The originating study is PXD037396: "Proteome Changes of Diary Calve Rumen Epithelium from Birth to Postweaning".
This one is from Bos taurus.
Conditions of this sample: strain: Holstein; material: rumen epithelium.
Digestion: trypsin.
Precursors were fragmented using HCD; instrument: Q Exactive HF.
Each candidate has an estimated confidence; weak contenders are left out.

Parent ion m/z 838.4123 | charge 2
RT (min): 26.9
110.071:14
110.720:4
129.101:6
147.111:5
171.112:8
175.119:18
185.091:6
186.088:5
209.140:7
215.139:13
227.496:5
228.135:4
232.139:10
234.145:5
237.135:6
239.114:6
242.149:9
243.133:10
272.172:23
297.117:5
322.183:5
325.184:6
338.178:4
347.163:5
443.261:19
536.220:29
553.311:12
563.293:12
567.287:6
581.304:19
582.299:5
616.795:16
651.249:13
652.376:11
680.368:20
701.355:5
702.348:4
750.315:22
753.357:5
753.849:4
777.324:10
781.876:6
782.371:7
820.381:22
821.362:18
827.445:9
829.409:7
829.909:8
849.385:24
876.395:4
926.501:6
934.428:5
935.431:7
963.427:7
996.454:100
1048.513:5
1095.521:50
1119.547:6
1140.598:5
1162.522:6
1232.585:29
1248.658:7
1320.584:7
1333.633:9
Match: LGATTHVFVVDC(cam)SNR
Probability: 0.99
Modified residues: carbamidomethylation on C12 | Calculated monoisotopic mass: 1674.8148 Da | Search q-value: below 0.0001 | Source protein: 17beta-estradiol 17-dehydrogenase (HSD17B13, Q29RS1) | Protein positions: 83-97 | Stretches of unproven order: C12-N14
Labelled peaks: 175.119 y1, 536.220 y4, 651.249 y5, 750.315 y6, 849.385 y7, 996.454 y8, 1095.521 y9, 1232.585 y10, 616.795 y10^2, 1333.633 y11, 753.357 y13^2, 781.876 y14^2, 171.112 b2, 242.149 b3, 581.304 b6, 680.368 b7, 827.445 b8, 926.501 b9, 1140.598 b11, 325.184 b4-H2O, 563.293 b6-H2O, 553.311 a6, 652.376 a7, 829.409 precursor-H2O^2, 829.909 precursor-NH3^2, 209.140 int HV-CO, 237.135 int HV, 239.114 int TH, 338.178 int THV, 110.071 H immonium, 782.371 y14^2 13C